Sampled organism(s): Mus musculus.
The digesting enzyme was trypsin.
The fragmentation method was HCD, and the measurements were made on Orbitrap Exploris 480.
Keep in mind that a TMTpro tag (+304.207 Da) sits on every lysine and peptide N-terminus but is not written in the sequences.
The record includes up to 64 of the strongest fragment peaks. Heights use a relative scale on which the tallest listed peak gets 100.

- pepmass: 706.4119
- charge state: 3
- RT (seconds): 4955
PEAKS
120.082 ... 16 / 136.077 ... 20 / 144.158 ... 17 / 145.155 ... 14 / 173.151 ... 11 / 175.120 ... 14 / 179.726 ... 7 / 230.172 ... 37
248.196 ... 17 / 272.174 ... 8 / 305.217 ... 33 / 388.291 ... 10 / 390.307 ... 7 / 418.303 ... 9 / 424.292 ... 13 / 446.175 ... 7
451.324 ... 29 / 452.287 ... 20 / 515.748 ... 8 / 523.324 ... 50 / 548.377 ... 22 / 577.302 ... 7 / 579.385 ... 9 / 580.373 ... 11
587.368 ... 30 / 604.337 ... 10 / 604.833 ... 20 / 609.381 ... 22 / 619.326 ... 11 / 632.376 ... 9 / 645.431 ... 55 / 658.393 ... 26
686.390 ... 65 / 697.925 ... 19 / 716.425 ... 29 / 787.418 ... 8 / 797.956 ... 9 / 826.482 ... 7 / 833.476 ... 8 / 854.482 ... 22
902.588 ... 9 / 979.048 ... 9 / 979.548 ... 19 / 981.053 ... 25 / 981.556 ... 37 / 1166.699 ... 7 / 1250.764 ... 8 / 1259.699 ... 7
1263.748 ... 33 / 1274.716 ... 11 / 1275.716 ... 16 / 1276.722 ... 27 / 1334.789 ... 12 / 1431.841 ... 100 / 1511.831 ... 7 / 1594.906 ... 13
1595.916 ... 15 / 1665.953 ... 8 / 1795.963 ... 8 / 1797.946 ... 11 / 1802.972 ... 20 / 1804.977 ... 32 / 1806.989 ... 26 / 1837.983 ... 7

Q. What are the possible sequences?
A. FAYPAPYTTRPPK [almost certain]

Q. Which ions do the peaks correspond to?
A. y10 = 1431.841, b3 = 686.390, y3 = 645.431, b2 = 523.324, cleaved tag = 305.217, y8 = 1263.748, y10^2 = 716.425, y1 = 451.324, a3 = 658.393, b5 = 854.482, y2 = 548.377, Y immonium = 136.077, b1 = 452.287, F immonium = 120.082, y11 isotope = 1595.916, a1 = 424.292, y11 = 1594.906, y9 = 1334.789, PYTTR internal = 619.326, y11^2 = 797.956, y8^2 = 632.376, y5 = 902.588, y12 = 1665.953, y12^2 = 833.476, a5 = 826.482, y7 = 1166.699